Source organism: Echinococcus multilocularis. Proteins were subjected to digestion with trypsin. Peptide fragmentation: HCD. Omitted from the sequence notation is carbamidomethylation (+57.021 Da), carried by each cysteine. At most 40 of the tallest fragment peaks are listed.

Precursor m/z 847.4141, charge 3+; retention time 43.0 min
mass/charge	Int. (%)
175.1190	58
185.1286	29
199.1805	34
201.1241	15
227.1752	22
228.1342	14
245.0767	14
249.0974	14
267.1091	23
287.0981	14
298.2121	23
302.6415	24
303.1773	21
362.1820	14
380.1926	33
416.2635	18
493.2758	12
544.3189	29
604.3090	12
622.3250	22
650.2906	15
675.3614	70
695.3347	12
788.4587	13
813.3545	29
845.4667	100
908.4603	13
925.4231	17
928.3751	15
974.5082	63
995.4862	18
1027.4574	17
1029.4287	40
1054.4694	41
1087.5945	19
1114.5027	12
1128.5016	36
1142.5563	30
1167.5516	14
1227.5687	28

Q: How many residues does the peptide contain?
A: Peptide length = 22 residues.

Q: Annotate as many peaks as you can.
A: y1 +R = 175.1190 | y2 +Q = 303.1773 | y3 +L = 416.2635 | y4 +Q = 544.3189 | y5 +M = 675.3614 | y7 +GI = 845.4667 | y8 +E = 974.5082 | y9 +L = 1087.5945 | b2 +EH = 267.1091 | b3 +L = 380.1926 | b4 +I = 493.2758 | b5 +E = 622.3250 | b8 +STD = 925.4231 | b9 +E = 1054.4694 | b10 +L = 1167.5516 | b2-H2O = 249.0974 | b3-H2O = 362.1820 | b5-H2O = 604.3090 | internal-LI-CO = 199.1805 | internal-LI = 227.1752 | internal-DE = 245.0767 | internal-GND = 287.0981

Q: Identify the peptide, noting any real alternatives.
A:
- EHLIESTDELGNDLEGIMQLQR (confidence 99%)

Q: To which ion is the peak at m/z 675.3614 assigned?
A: m/z 675.3614 is y5: the last 5 residues (MQLQR), charge 1+.

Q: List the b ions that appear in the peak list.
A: b2, b3, b4, b5, b8, b9 and b10.